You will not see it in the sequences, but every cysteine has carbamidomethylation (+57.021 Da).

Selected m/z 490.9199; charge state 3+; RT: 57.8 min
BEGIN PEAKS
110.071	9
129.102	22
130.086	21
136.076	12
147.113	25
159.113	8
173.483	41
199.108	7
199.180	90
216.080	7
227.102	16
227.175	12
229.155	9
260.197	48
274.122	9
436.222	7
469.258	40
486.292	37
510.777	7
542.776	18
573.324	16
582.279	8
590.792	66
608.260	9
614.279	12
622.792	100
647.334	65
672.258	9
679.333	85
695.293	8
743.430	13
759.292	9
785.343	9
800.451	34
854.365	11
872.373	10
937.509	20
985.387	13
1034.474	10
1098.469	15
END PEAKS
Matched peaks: 147.11 = y1, 260.20 = y2, 486.29 = y4, 573.32 = y5, 743.43 = y7, 800.45 = y8, 937.51 = y9, 469.26 = y9(2+), 542.78 = y10(2+), 622.79 = y11(2+), 679.33 = y12(2+), 227.18 = b2, 785.34 = b7, 129.10 = y1-H2O, 130.09 = y1-NH3, 510.78 = y10-CH4SO(2+), 590.79 = y11-CH4SO(2+), 614.28 = y11-NH3(2+), 647.33 = y12-CH4SO(2+), 199.18 = a2, 199.11 = PE-CO internal, 227.10 = PE internal, 274.12 = LC internal, 110.07 = imm H
Peptide call: ILCM(ox)HGGLSPELK
Certainty: 0.99
Other possibilities: none close
PTMs: oxidation on M4
Molecular formula: C63H107N17O19S2
Monoisotopic mass: 1469.7371 Da
Error: +0.6 ppm
Backbone bonds with an ion: 11 of 12
Taxon: Chlamydomonas reinhardtii
Order not fixed by the main ion series: P10-E11

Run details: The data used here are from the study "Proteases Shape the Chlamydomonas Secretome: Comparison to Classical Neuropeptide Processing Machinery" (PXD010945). The sample material stems from Chlamydomonas reinhardtii. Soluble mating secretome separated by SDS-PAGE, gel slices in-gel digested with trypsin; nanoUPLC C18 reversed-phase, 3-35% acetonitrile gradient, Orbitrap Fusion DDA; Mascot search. The sample: material: soluble secretome of mating gametes; extract: SDS-PAGE gel slice, tryptic digest. Protein cleavage by trypsin. Instrument: Orbitrap Fusion (fragmentation by HCD).